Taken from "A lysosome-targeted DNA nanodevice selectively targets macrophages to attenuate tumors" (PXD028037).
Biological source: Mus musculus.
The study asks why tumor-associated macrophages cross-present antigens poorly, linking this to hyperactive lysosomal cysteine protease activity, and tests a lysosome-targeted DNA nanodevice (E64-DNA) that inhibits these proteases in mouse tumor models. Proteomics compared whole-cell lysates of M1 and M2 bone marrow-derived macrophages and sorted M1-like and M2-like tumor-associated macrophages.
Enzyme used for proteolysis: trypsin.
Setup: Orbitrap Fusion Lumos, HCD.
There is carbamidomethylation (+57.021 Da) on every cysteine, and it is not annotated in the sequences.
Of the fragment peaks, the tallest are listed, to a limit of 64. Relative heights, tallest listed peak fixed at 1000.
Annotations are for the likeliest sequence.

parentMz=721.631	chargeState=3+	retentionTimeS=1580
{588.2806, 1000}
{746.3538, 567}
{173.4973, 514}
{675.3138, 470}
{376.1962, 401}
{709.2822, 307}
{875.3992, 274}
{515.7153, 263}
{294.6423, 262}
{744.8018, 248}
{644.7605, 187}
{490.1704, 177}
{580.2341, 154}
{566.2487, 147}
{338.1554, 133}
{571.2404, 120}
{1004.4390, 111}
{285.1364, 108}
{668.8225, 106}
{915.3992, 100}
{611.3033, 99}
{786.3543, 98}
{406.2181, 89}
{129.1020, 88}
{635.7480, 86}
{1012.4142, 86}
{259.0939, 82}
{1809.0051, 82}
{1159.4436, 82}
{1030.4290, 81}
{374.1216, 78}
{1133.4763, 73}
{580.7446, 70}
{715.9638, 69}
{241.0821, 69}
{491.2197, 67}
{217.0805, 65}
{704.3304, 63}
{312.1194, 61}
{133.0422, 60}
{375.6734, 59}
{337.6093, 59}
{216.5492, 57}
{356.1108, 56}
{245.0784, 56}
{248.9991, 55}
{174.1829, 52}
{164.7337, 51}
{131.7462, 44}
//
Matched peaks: 376.1962 is y_4 | 491.2197 is y_5 | 588.2806 is y_6 | 294.6423 is y_6 2+ | 675.3138 is y_7 | 338.1554 is y_7 2+ | 746.3538 is y_8 | 875.3992 is y_9 | 1004.4390 is y_10 | 1133.4763 is y_11 | 285.1364 is b_2 | 786.3543 is b_6 | 915.3992 is b_7 | 1030.4290 is b_8 | 515.7153 is b_8 2+ | 1159.4436 is b_9 | 580.2341 is b_9 2+ | 644.7605 is b_10 2+ | 709.2822 is b_11 2+ | 744.8018 is b_12 2+ | 571.2404 is y_6-NH3 | 1012.4142 is b_8-H2O | 635.7480 is b_10-H2O 2+ | 715.9638 is precursor-NH3 3+ | 245.0784 is int. DE | 259.0939 is int. EE | 356.1108 is int. DEE-H2O | 374.1216 is int. DEE
Matches:
1) HFKDEEEDEEEASPDGSGR | near certain
Elemental formula: C87H127N25O40
Calculated monoisotopic mass: 2161.8672 Da
Explained intensity: 73%
Cleavages seen: 11 of 18
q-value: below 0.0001
Protein match: Zinc finger and BTB domain-containing protein 7A (Zbtb7a, O88939)
Precursor neutral mass: 2161.871 Da
Order taken from the database: H1-F2, K3-E6, G16-R19